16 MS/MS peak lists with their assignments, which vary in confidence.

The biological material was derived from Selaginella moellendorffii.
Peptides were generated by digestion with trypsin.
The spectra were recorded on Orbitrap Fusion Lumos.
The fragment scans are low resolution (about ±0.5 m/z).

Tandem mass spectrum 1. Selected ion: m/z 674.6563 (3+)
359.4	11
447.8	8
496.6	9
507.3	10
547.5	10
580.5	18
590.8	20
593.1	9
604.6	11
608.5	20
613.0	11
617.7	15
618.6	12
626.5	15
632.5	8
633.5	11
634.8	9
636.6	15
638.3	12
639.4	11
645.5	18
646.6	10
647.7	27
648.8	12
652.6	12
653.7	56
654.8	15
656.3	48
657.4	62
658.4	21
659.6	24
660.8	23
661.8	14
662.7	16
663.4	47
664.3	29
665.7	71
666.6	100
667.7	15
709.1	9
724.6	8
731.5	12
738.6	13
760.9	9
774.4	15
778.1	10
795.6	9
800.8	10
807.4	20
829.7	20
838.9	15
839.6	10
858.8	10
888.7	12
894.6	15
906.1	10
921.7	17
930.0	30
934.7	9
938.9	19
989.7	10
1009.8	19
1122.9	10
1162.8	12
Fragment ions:
- y5, 547.5
- b11^2, 608.5
- b6, 731.5
- b13^2, 738.6
- b15^2, 838.9
- y8, 894.6
- y9, 1009.8
Sequences that fit:
  VEHTYTGPQDSM[Oxidation]IAESIK 0.90
Mass error: +2.9 ppm; Share of listed intensity explained: 9%; Organism: Selaginella moellendorffii; Residues whose order the peaks leave open: V1-T6, G7-Q9, M12-I13, A14-E15, S16-K18

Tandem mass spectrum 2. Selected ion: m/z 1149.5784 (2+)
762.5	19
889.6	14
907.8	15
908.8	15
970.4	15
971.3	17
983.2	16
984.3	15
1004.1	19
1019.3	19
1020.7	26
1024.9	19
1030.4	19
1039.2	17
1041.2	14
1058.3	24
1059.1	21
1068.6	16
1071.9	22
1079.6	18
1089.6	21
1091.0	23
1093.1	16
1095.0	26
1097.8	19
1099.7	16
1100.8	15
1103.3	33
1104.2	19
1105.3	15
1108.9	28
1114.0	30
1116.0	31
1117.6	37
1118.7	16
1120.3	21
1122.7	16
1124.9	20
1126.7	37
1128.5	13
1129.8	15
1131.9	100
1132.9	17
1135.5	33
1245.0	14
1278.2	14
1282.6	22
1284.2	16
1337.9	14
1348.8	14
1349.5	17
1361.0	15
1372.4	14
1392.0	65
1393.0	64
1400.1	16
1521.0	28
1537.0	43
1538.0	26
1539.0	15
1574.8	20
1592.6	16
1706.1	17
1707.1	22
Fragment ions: no assignments
Sequences that fit: no reliable match

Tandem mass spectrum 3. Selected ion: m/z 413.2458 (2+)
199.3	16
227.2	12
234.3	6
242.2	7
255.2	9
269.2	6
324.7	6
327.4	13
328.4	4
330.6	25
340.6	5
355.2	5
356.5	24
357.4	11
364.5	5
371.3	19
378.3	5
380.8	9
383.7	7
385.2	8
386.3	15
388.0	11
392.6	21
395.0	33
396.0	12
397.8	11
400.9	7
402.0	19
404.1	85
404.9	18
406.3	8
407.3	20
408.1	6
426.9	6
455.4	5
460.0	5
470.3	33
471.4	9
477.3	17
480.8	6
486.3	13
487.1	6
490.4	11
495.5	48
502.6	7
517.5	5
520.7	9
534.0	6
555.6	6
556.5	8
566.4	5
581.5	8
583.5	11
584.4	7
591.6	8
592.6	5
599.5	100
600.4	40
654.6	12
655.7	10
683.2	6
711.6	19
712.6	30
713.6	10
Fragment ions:
- a2, 199.3
- b2, 227.2
- y2, 234.3
- b3, 356.5
- y3, 371.3
- p-18^2, 404.1
- b4, 455.4
- y4, 470.3
- y4 isotope, 471.4
- y5, 599.5
- y5 isotope, 600.4
- y6, 712.6
- y6 isotope, 713.6
Sequences that fit:
  ILEVHSK 0.85
Mass error: +1.7 ppm; Share of listed intensity explained: 42%; Organism: Selaginella moellendorffii; Residues whose order the peaks leave open: S6-K7

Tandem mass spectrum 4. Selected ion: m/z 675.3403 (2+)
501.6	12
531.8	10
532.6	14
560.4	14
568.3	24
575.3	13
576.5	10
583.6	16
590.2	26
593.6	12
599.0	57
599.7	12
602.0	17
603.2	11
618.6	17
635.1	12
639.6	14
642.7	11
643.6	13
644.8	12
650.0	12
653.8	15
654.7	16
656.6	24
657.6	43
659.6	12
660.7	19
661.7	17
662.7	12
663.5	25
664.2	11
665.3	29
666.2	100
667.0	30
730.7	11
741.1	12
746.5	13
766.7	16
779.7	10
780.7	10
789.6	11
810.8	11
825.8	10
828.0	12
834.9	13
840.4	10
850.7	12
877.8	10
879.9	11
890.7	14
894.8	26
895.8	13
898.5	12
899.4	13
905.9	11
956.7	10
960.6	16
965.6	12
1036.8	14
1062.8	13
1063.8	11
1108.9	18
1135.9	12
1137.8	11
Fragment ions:
- p-18^2, 666.2
- y8, 965.6
Sequences that fit:
  DVVATEDLNFAR 0.25

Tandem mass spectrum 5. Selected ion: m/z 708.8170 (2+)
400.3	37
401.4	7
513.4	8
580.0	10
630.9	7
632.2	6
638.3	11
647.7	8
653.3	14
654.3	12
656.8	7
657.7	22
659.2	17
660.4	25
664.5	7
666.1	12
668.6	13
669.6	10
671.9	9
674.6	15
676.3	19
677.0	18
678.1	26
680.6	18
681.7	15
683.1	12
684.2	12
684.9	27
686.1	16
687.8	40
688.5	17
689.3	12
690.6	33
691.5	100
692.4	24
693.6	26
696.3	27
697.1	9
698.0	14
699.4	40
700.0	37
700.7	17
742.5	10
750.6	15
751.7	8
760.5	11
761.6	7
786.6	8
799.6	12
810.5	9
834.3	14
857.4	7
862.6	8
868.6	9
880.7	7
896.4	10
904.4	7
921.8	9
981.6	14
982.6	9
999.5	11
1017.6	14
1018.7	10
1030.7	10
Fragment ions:
- y3, 400.3
- y3 isotope, 401.4
- y4, 513.4
- y10^2, 580.0
- p-18^2, 699.4
- y7, 786.6
- b8, 904.4
Sequences that fit:
  EEQDEEGSLPQR 0.50

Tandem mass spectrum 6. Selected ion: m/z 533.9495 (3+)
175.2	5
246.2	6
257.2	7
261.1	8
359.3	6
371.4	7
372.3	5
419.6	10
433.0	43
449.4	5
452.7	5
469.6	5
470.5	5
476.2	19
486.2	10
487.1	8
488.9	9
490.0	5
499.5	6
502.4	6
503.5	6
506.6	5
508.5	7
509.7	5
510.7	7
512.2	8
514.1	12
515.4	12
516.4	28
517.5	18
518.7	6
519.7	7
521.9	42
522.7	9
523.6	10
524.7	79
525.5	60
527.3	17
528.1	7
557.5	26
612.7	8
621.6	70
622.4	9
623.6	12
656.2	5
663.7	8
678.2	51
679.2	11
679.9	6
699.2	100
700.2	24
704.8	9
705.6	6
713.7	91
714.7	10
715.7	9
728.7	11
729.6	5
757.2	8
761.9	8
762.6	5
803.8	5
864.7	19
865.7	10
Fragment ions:
- b3, 246.2
- b4, 359.3
- y8^2, 449.4
- y13^3, 476.2
- y9^2, 514.1
- y5, 527.3
- y10^2, 557.5
- y11^2, 621.6
- y12^2, 678.2
- y13^2 or b14^2, 713.7
- y14^2, 757.2
Sequences that fit:
  SSALQSEIEKPPASR 0.95
Mass error: +0.2 ppm; Share of listed intensity explained: 30%; Residues whose order the peaks leave open: I8-K10, P11-R15

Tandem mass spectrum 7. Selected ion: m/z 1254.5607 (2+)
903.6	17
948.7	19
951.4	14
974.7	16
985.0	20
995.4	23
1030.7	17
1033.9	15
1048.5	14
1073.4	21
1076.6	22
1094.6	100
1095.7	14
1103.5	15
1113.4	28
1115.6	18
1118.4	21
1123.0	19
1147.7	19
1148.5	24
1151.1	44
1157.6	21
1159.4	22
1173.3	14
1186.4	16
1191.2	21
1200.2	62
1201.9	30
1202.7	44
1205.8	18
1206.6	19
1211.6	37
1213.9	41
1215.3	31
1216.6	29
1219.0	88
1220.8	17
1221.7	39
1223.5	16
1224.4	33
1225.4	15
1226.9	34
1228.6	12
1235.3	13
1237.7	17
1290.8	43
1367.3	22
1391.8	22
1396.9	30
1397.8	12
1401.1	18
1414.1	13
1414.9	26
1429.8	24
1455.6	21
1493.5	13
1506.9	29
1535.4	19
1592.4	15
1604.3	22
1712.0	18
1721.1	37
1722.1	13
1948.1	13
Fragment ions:
- b10, 903.6
- a11 or y19^2, 974.7
- y10-18 or y21^2, 1076.6
- y10, 1094.6
- y10 isotope, 1095.7
- y23^2, 1147.7
- y12, 1290.8
- y13, 1391.8
- b15-18, 1396.9
- b15-18 isotope, 1397.8
- b15, 1414.9
- y14, 1506.9
- y16, 1721.1
- y16 isotope, 1722.1
- y19, 1948.1
Sequences that fit:
  TIAAM[Oxidation]GGAVDVDTPVPM[Oxidation]DTDGGEEK 0.90
Mass error: +1.0 ppm; Share of listed intensity explained: 26%; Residues whose order the peaks leave open: T1-I2, A3-G6, G7-V9, P14-V15, P16-K25

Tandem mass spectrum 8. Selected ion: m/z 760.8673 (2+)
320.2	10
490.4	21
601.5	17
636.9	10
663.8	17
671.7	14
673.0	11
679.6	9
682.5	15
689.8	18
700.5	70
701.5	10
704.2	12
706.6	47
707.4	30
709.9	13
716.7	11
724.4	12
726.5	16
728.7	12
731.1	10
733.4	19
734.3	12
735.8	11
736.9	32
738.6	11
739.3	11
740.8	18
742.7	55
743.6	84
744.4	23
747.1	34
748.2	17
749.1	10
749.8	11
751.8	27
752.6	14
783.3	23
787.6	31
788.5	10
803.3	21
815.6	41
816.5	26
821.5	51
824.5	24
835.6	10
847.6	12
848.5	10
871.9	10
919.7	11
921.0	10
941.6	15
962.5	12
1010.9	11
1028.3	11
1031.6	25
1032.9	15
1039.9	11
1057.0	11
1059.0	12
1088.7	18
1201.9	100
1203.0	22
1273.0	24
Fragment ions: no assignments
Sequences that fit: not identified

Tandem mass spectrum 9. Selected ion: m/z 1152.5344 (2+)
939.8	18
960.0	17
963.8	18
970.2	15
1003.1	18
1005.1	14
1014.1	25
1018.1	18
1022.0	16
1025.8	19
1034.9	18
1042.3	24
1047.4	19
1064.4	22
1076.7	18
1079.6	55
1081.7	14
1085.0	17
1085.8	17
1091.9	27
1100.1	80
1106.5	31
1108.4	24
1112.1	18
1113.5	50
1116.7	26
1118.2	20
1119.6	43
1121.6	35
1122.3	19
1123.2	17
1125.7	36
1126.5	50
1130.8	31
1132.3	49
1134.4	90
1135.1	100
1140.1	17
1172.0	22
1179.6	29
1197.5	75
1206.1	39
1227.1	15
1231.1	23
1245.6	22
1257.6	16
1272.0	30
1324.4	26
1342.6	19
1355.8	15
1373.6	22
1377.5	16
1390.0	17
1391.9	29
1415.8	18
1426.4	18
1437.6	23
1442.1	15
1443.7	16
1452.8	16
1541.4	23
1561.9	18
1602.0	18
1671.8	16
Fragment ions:
- b10, 1042.3
- y9, 1076.7
- y12, 1391.9
- y14, 1561.9
Sequences that fit:
  EDNPDDGGIESVLDQVETLMK 0.50

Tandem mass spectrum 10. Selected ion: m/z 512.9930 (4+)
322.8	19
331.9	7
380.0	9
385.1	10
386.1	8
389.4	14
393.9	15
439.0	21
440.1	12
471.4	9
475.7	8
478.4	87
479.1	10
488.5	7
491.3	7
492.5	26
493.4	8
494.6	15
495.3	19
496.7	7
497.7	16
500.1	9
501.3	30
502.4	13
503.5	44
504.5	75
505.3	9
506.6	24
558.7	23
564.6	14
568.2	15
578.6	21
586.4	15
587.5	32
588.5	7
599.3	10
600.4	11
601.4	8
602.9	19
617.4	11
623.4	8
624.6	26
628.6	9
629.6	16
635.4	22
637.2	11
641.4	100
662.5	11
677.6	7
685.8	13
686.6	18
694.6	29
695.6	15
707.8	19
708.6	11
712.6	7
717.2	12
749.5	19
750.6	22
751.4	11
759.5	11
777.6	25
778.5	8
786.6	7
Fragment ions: no assignments
Sequences that fit: none found

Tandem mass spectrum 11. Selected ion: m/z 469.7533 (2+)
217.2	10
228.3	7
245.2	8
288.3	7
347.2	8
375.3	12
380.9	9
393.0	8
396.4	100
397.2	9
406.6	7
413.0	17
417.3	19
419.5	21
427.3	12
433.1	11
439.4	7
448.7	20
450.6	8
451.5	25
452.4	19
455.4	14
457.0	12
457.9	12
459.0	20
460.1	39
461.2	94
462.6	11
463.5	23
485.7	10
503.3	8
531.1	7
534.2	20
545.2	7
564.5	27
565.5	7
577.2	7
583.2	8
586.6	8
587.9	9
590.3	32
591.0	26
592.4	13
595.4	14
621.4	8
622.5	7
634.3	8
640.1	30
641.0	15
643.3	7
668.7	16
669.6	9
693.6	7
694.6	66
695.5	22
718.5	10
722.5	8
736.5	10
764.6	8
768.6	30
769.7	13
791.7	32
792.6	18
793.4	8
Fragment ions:
- a2, 217.2
- b2, 245.2
- y7^2, 396.4
- p-18^2, 461.2
- y5, 595.4
- b6, 693.6
- y6, 694.6
- y6 isotope, 695.5
- y7, 791.7
Sequences that fit:
  FPVDSFVK 0.95
Mass error: +1.2 ppm; Share of listed intensity explained: 32%; Residues whose order the peaks leave open: D4-F6, V7-K8

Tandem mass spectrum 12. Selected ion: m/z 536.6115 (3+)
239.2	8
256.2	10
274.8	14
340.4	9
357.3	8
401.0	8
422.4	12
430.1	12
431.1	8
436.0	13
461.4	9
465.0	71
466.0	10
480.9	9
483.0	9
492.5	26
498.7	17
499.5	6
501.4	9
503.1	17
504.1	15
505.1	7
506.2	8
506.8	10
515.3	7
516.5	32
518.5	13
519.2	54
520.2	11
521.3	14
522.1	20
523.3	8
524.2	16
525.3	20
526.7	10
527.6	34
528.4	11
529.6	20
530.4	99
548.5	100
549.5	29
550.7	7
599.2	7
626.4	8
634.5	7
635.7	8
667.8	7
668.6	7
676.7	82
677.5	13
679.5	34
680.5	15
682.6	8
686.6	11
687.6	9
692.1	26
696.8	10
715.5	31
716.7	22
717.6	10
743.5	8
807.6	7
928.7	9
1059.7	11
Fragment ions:
- b2-17, 239.2
- b2, 256.2
- y4^2, 274.8
- y5^2, 340.4
- b8^2, 401.0
- y8^2, 461.4
- b9^2, 465.0
- b10-18^2, 521.3
- y4, 548.5
- y4 isotope, 549.5
- y10^2, 599.2
- b12-18^2, 626.4
- y12^2, 676.7
- y5, 679.5
- y5 isotope, 680.5
- b7, 743.5
- y6, 807.6
- b10, 1059.7
Sequences that fit:
  VRPGFEGGQMPLYR picked at isotope +1 0.90
Share of listed intensity explained: 38%; Residues whose order the peaks leave open: V1-R2, P3-G4, F5-E6, P11-R14

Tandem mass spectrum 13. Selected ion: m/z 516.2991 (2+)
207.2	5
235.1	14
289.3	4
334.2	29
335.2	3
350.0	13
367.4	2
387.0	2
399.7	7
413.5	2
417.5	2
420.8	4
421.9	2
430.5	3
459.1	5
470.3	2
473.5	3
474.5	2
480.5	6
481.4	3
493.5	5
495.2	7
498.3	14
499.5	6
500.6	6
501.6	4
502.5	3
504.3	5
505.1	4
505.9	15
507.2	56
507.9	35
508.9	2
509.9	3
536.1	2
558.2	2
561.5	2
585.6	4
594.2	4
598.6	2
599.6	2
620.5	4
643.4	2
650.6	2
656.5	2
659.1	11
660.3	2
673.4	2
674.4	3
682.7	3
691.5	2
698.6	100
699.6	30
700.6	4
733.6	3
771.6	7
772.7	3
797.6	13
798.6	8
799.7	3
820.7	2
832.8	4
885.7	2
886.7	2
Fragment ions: no assignments
Sequences that fit: no peptide assigned

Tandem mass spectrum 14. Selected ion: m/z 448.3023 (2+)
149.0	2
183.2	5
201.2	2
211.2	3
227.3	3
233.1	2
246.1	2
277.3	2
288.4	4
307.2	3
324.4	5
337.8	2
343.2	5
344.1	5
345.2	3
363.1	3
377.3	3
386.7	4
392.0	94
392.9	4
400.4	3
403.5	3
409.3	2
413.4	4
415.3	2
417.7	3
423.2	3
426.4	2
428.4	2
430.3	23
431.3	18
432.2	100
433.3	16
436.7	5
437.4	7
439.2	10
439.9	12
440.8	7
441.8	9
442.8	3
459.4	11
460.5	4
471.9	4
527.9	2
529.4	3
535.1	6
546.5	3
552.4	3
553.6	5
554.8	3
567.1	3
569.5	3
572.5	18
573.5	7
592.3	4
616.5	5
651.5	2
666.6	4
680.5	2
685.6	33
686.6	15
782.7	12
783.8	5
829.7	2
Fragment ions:
- a2, 183.2
- b3, 324.4
- y7^2, 392.0
- b4, 437.4
- p-18^2, 439.2
- y4, 459.4
- y4 isotope, 460.5
- y5, 572.5
- y5 isotope, 573.5
- y6, 685.6
- y6 isotope, 686.6
- y7, 782.7
- y7 isotope, 783.8
Sequences that fit:
  LPLLAQLK 0.50

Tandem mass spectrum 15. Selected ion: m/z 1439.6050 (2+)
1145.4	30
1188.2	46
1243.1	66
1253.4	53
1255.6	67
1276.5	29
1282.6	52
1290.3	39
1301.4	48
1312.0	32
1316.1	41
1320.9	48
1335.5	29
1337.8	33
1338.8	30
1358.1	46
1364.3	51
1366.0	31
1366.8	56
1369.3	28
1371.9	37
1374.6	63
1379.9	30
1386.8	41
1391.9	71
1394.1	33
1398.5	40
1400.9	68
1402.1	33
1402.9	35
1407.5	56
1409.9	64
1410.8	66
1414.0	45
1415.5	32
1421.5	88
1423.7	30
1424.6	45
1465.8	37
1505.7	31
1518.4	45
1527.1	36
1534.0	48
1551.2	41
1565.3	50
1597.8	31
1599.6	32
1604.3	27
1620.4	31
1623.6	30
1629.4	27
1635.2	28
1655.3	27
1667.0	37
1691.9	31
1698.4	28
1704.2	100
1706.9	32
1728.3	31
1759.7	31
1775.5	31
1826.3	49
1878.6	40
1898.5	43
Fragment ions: no assignments
Sequences that fit: not identified

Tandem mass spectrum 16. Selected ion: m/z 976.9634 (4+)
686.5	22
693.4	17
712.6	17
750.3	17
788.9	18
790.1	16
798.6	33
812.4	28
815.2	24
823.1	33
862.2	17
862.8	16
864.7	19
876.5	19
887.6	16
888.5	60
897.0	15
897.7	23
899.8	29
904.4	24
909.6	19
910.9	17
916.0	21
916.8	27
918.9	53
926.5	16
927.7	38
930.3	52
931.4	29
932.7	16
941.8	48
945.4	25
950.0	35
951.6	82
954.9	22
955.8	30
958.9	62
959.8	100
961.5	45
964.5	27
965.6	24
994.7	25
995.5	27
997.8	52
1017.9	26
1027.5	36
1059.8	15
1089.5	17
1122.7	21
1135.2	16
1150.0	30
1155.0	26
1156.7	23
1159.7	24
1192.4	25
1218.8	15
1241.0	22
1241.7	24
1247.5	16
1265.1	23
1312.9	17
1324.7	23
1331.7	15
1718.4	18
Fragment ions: no assignments
Sequences that fit: no reliable match